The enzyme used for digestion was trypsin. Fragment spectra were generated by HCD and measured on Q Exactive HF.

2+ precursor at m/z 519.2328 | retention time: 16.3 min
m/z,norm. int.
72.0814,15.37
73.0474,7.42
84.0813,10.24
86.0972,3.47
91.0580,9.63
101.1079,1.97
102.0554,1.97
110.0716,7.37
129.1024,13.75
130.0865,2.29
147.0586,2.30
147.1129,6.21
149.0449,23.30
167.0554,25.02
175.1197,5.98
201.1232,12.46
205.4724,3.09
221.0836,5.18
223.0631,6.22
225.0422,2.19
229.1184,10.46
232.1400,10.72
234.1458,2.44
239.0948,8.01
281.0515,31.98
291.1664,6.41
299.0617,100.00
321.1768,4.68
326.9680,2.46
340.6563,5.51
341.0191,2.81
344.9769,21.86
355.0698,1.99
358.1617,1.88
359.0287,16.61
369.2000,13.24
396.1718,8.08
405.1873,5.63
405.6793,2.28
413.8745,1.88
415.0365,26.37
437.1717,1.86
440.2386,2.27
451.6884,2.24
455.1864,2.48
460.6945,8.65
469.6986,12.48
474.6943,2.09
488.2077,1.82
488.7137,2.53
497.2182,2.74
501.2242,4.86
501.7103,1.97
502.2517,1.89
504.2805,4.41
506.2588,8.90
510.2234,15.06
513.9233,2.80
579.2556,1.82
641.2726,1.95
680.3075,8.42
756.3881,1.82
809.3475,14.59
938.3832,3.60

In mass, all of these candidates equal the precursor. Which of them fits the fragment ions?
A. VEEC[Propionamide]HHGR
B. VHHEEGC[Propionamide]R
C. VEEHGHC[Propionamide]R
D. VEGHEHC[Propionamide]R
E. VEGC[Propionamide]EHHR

A, which is VEEC[Propionamide]HHGR. The b and y ion matches total 11 for A, 3 for B, 8 for C, 5 for D and 5 for E.

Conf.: 0.90
Annotated peaks: 72.0814 = imm V | 102.0554 = imm E | 110.0716 = imm H | 175.1197 = y1 | 201.1232 = a2 | 229.1184 = b2 | 232.1400 = y2 | 340.6563 = y5(2+) | 358.1617 = b3 | 369.2000 = y3 | 396.1718 = y6-H2O(2+) | 460.6945 = y7-H2O(2+) | 469.6986 = y7(2+) | 506.2588 = y4 | 510.2234 = precursor-H2O(2+) | 680.3075 = y5 | 809.3475 = y6 | 938.3832 = y7